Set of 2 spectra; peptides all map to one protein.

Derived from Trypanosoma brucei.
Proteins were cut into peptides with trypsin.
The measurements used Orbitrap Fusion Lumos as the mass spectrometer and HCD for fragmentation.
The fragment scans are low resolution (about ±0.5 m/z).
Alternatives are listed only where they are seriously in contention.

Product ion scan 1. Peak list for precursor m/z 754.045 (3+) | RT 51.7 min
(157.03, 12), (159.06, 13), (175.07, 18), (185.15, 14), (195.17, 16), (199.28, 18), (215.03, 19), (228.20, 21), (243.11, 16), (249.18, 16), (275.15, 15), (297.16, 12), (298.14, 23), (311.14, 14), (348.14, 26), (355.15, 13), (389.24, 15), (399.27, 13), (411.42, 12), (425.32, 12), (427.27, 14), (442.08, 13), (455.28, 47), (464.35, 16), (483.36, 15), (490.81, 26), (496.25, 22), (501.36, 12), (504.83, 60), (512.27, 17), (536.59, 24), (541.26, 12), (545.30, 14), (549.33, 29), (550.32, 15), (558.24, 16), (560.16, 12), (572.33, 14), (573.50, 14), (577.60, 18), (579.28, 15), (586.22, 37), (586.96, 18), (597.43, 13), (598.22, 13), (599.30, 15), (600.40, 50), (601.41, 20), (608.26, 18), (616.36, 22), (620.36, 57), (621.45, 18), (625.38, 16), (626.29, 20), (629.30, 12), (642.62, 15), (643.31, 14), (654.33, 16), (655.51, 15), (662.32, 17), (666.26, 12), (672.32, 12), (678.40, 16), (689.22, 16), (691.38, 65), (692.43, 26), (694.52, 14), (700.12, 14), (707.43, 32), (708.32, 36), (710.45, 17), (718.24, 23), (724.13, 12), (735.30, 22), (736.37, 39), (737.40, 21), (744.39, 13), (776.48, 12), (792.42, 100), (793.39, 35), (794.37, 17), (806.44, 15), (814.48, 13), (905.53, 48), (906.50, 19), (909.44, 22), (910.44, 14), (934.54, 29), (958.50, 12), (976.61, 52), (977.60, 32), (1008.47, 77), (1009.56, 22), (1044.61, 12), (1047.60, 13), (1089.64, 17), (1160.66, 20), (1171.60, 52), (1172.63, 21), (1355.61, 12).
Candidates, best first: {"SAQHNQQDVYIALTAAC[+57.0215]TLR": "99%"}
Peak assignments: y7 (792.42), b9 (1008.47), y6 (691.38), b9++ (504.83), y5 (620.36), y9 (976.61), b10 (1171.60), y8 (905.53), b8++ (455.28), b10++ (586.22), y7 isotope (793.39), y9 isotope (977.60), y4 (549.33), y6 isotope (692.43), b9 isotope (1009.56), b8 (909.44), b10 isotope (1172.63), y8 isotope (906.50), y1 (175.07), y5 isotope (621.45), y10 (1089.64), y3++ (195.17), b12++ (678.40), y3 (389.24), y4++ (275.15), b8 isotope (910.44), y10++ (545.30), b2 (159.06), b14-H2O++ or b7-H2O (776.48), b12 (1355.61), b6 (666.26)

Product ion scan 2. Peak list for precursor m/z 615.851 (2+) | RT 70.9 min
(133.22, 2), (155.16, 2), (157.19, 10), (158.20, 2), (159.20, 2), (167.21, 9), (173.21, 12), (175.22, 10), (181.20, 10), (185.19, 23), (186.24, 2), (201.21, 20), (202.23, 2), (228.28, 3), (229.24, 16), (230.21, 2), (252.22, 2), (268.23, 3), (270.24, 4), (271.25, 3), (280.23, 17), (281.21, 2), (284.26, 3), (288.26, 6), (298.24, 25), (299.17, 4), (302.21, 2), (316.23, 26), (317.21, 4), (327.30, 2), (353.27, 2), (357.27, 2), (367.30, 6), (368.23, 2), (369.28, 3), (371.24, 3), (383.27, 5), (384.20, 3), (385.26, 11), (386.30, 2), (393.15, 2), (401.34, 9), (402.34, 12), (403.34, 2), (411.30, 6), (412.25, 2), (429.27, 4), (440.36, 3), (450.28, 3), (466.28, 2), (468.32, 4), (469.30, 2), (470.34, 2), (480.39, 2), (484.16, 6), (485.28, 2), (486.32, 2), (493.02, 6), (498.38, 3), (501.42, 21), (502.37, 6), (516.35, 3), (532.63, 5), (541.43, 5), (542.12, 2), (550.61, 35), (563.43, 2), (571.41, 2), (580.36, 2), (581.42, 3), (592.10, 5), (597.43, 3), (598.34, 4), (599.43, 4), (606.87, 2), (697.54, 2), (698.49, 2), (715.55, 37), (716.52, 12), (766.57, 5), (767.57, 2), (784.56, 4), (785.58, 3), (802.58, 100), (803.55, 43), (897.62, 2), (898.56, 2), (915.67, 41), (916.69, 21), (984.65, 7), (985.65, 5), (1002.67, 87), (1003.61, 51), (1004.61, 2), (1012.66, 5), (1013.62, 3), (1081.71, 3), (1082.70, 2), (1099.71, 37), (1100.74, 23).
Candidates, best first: {"MPSLSTLVNLR": "99%"}
Peak assignments: y7 (802.58), y9 (1002.67), y9 isotope (1003.61), y7 isotope (803.55), y8 (915.67), y10 (1099.71), y6 (715.55), y10++ (550.61), b3 (316.23), b3-H2O (298.24), y10 isotope (1100.74), y4 (501.42), y8 isotope (916.69), a2 (201.21), b2 (229.24), y3 (402.34), y6 isotope (716.52), y3-NH3 (385.26), y1 (175.22), y1-H2O (157.19), a4 (401.34), y9-H2O (984.65), y4 isotope (502.37), b4-H2O (411.30), y7-H2O (784.56), b4 (429.27), y2-H2O (270.24), y5-NH3 (597.43), b5-H2O (498.38), b5 (516.35), y10-H2O (1081.71), y3-NH3 isotope (386.30), y6-NH3 (698.49), y3 isotope (403.34), y6-H2O (697.54), b4-H2O isotope (412.25), y8-H2O (897.62)

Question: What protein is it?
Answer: Acetyl-CoA carboxylase, putative (Tb08.10K10.720, Q57YR7).